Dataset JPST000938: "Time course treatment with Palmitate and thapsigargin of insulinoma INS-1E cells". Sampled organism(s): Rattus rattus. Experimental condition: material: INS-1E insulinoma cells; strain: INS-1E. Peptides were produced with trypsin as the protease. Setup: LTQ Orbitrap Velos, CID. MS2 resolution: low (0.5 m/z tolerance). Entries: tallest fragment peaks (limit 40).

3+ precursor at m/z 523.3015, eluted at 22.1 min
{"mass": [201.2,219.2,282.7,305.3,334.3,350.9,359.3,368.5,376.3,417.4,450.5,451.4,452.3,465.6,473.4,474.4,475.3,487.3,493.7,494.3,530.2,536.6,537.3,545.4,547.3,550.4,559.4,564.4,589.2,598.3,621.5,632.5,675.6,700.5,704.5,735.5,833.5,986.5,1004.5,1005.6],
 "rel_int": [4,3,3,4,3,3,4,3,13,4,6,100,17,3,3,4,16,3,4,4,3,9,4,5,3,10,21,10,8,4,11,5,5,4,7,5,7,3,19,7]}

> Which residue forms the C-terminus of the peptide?
It is lysine (K).

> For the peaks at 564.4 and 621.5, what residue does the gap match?
The gap comes to 57.1. The residue that fits is glycine (G), residue mass 57.0.

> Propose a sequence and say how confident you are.
  (itraq8)-AVNDENGLK(itraq8): 0.99

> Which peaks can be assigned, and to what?
| m/z | ion |
|---|---|
| 282.7 | y2 2+ |
| 368.5 | y4 2+ |
| 376.3 | b1 |
| 417.4 | b5 2+ |
| 451.4 | y1 |
| 452.3 | y1 isotope |
| 474.4 | b6 2+ |
| 475.3 | b2 |
| 550.4 | b8-H2O 2+ |
| 559.4 | b8 2+ |
| 564.4 | y2 |
| 621.5 | y3 |
| 704.5 | b4 |
| 735.5 | y4 |
| 833.5 | b5 |
| 986.5 | b7-H2O |
| 1004.5 | b7 |
| 1005.6 | b7 isotope |

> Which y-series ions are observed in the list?
y1, y2, y3 and y4.

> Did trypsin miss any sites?
Count: 0.